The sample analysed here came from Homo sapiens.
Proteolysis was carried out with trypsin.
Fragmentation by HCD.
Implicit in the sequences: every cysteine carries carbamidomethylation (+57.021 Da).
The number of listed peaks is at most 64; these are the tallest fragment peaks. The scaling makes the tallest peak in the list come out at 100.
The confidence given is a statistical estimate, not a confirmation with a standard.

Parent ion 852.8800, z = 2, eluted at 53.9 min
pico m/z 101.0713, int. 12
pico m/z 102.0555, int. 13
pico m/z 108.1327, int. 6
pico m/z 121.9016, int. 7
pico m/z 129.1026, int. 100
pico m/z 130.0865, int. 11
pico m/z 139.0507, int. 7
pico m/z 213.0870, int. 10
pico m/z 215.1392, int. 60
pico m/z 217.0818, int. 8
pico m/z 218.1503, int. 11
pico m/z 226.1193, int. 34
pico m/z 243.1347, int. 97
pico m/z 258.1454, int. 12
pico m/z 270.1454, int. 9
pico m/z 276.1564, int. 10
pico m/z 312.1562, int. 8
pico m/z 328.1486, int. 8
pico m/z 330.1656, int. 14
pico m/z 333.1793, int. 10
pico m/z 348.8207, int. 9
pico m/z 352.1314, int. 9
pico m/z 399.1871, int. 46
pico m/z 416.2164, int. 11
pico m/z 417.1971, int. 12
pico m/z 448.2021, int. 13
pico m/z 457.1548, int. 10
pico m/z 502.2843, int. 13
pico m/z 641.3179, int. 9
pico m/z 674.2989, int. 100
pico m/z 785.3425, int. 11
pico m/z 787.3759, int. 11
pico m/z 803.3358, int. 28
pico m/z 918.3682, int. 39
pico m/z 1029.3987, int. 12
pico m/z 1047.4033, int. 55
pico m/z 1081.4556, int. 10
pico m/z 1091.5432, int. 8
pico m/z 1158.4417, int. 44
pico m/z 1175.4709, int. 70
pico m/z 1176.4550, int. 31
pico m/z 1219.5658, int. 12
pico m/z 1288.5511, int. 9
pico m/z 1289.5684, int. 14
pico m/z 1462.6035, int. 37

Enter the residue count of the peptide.
Residues: 15.

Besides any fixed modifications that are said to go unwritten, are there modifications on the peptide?
Yes (deamidation on N12).

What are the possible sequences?
IESSLQEDEPEN[+0.9840]DAK
Confidence in the match: confident

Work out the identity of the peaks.
101.0713,immonium Q
102.0555,immonium E
129.1026,y1-H2O+
130.0865,y1-NH3+
215.1392,a2+
217.0818,int. ES
218.1503,y2+
243.1347,b2+
312.1562,b3-H2O+
330.1656,b3+
333.1793,y3+
399.1871,b4-H2O+
416.2164,int. SSLQ
417.1971,b4+
448.2021,y4+
457.1548,int. PEN[+0.9840]D
641.3179,b6-NH3+
674.2989,y6+
785.3425,y7-H2O+
787.3759,b7+
803.3358,y7+
918.3682,y8+
1029.3987,y9-H2O+
1047.4033,y9+
1158.4417,y10-NH3+
1175.4709,y10+
1288.5511,y11+
1462.6035,y13+